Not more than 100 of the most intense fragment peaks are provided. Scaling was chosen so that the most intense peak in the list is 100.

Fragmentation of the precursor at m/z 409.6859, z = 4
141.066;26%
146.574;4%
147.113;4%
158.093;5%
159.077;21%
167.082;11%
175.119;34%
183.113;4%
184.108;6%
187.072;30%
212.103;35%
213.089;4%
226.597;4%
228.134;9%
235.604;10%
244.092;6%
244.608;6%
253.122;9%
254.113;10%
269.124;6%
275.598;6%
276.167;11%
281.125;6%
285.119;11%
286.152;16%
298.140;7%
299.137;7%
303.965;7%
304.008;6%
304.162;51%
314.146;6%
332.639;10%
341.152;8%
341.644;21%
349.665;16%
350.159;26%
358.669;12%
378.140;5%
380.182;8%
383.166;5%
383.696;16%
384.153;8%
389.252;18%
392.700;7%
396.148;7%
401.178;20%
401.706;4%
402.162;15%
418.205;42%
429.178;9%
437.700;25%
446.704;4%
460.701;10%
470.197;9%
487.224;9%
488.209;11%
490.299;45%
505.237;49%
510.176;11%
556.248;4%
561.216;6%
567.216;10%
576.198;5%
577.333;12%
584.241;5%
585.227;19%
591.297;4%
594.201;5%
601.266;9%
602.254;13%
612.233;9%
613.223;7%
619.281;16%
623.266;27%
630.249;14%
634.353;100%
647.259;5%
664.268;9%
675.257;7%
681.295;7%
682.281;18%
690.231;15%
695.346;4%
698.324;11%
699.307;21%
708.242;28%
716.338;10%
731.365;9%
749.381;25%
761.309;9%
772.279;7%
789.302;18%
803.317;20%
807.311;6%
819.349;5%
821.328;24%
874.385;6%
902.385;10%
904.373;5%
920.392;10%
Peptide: SAENGSAPSTASADQSR, 0.90
Modifications: none
Calculated monoisotopic mass: 1634.7132 Da
Precursor mass error: +0.8 ppm
Intensity explained: 16%
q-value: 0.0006
Neutral mass: 1634.714 Da
Order taken from the database: S1-A2, E3-N4, G5-T10, A11-A13, D14-S16
Labelled peaks:
- 141.066: b2-H2O
- 158.093: y1-NH3
- 159.077: b2
- 175.119: y1
- 244.608: y4-NH3++
- 253.122: y4++
- 358.669: y7-H2O++
- 384.153: b4-H2O
- 402.162: b4
- 487.224: y4-H2O
- 488.209: y4-NH3
- 505.237: y4
- 716.338: y7-H2O
- 902.385: b10

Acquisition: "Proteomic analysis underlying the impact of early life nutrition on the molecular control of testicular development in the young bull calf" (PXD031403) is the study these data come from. Organism of origin: Bos taurus. Experimental condition: material: testes parenchyma. The digesting enzyme was trypsin. Fragmentation by HCD; spectra measured on Q Exactive.